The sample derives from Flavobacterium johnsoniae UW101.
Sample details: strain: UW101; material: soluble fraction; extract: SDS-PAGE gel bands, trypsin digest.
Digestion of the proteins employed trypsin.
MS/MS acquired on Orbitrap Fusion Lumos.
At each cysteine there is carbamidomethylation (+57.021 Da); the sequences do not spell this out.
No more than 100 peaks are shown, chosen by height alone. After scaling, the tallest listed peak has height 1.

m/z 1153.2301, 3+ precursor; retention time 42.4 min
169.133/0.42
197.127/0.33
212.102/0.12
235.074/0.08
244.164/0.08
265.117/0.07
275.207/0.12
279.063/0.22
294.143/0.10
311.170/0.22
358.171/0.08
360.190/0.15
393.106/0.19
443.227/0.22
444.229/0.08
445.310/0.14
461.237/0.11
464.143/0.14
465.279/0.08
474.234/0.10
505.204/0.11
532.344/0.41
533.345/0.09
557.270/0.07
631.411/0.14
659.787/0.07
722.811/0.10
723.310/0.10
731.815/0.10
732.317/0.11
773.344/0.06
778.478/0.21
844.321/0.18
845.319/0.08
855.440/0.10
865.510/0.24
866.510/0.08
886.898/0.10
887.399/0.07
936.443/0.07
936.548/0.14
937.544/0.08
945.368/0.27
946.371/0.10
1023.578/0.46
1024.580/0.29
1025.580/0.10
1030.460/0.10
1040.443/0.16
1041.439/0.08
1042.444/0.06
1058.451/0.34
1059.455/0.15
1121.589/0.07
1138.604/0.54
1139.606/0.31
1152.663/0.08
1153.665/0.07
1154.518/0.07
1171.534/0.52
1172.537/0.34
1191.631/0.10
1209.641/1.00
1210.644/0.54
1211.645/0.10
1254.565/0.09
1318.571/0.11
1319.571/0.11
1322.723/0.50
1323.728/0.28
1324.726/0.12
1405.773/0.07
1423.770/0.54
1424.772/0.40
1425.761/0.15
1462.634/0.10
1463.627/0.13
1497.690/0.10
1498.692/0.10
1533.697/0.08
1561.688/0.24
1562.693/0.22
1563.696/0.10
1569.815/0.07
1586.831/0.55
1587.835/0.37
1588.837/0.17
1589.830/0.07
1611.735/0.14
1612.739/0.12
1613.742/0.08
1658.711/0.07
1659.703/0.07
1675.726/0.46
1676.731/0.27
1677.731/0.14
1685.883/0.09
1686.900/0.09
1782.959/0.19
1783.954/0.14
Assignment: DM[+31.9898]NAGSVHTLIM[+15.9949]SGVNPVYTLADSASFVSGLKK
ID confidence: 0.85
Next best: none
Chemical formula: C149H241N39O51S2
Theoretical neutral mass: 3456.6905 Da
Intensity explained: 92%
Bonds covered: 25 of 32
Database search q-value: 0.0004
Protein match: 4Fe-4S ferredoxin, iron-sulfur binding domain protein (Fjoh_1635, A5FJF2)
Location: 395-427
Species: Flavobacterium johnsoniae
Order taken from the database: D1-M2, G5-H8, S13-G14, G30-L31
What each peak is:
169.13  internal-PV-CO
197.13  internal-PV
212.10  internal-NP
235.07  internal-M[+15.9949]S
265.12  internal-YT
275.21  y2
279.06  b2
311.17  internal-VNP
358.17  internal-SGVN
360.19  internal-PVY
393.11  b3
445.31  y4
461.24  internal-LIM[+15.9949]S
464.14  b4
465.28  internal-HTLI
474.23  internal-NPVY
532.34  y5
533.35  y5 13C
631.41  y6
659.79  b12 2+
722.81  b14-H2O 2+
723.31  b14-H2O 2+ 13C
731.82  b14 2+
732.32  b14 2+ 13C
778.48  y7
844.32  b8
845.32  b8 13C
865.51  y8
866.51  y8 13C
886.90  b17 2+
887.40  b17 2+ 13C
936.55  y9
937.54  y9 13C
945.37  b9
946.37  b9 13C
1023.58  y10
1024.58  y10 13C
1025.58  y10 13C2
1030.46  a10
1040.44  b10-H2O
1041.44  b10-H2O 13C
1042.44  b10-H2O 13C2
1058.45  b10
1059.46  b10 13C
1138.60  y11
1139.61  y11 13C
1171.53  b11
1172.54  b11 13C
1191.63  y12-H2O
1209.64  y12
1210.64  y12 13C
1211.65  y12 13C2
1254.57  b12-CH4SO
1318.57  b12
1319.57  b12 13C
1322.72  y13
1323.73  y13 13C
1324.73  y13 13C2
1405.77  y14-H2O
1423.77  y14
1424.77  y14 13C
1462.63  b14
1463.63  b14 13C
1497.69  b15-CH4SO
1498.69  b29-NH3 2+
1533.70  a15
1561.69  b15
1562.69  b15 13C
1563.70  b15 13C2
1569.82  y15-NH3
1586.83  y15
1587.84  y15 13C
1588.84  y15 13C2
1589.83  y15 13C3
1611.74  b16-CH4SO
1612.74  b16-CH4SO 13C
1613.74  b16-CH4SO 13C2
1658.71  b16-NH3
1659.70  b16-NH3 13C
1675.73  b16
1676.73  b16 13C
1677.73  b16 13C2
1782.96  y17
1783.95  y17 13C